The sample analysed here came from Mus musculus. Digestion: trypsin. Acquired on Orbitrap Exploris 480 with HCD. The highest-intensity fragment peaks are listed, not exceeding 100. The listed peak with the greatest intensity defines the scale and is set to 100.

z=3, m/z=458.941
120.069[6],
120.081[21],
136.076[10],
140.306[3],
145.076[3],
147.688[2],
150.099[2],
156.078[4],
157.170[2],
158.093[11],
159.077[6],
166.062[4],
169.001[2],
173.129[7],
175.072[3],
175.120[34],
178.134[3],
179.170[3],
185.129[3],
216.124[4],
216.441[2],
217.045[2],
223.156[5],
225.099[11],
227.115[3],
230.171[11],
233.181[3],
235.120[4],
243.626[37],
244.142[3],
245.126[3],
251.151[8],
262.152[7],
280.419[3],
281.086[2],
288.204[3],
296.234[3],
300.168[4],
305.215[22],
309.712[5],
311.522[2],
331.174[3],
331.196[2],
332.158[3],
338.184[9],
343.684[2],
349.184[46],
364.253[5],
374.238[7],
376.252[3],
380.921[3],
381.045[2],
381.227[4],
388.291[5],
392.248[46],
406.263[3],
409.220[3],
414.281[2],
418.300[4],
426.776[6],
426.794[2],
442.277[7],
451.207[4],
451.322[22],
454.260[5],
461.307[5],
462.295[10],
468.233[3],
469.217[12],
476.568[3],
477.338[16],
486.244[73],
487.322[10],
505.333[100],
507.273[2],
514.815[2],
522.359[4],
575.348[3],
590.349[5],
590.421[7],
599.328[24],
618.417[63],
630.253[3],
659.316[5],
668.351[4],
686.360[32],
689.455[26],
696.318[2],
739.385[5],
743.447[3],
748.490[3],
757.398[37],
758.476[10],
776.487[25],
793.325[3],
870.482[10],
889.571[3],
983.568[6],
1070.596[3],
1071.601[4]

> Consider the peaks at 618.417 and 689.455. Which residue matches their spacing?
A gap of 71.038 fits alanine (A), residue mass 71.037.

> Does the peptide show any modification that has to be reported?
Reportable modification: yes; a TMTpro tag on the N-terminus.

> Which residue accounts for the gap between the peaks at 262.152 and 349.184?
For a gap of 87.032, the match is serine (S), with residue mass 87.032.

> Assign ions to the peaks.
m/z 175.120: y1
m/z 262.152: y2
m/z 349.184: y3
m/z 486.244: y4
m/z 243.626: y4(2+)
m/z 599.328: y5
m/z 300.168: y5(2+)
m/z 686.360: y6
m/z 343.684: y6(2+)
m/z 757.398: y7
m/z 870.482: y8
m/z 983.568: y9
m/z 392.248: b1
m/z 505.333: b2
m/z 618.417: b3
m/z 689.455: b4
m/z 776.487: b5
m/z 889.571: b6
m/z 158.093: y1-NH3
m/z 244.142: y2-H2O
m/z 245.126: y2-NH3
m/z 331.174: y3-H2O
m/z 332.158: y3-NH3
m/z 468.233: y4-H2O
m/z 469.217: y4-NH3
m/z 668.351: y6-H2O
m/z 739.385: y7-H2O
m/z 487.322: b2-H2O
m/z 758.476: b5-H2O
m/z 364.253: a1
m/z 477.338: a2
m/z 590.421: a3
m/z 748.490: a5
m/z 159.077: internal-AS
m/z 175.072: internal-SS
m/z 185.129: internal-LA
m/z 223.156: internal-LH-CO
m/z 225.099: internal-HS
m/z 251.151: internal-LH
m/z 338.184: internal-SLH
m/z 409.220: internal-ASLH
m/z 305.215: intact tag

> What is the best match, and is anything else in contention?
(+304.21)-SLLASLHSSR (0.99)

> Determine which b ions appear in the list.
b1, b2, b3, b4, b5 and b6.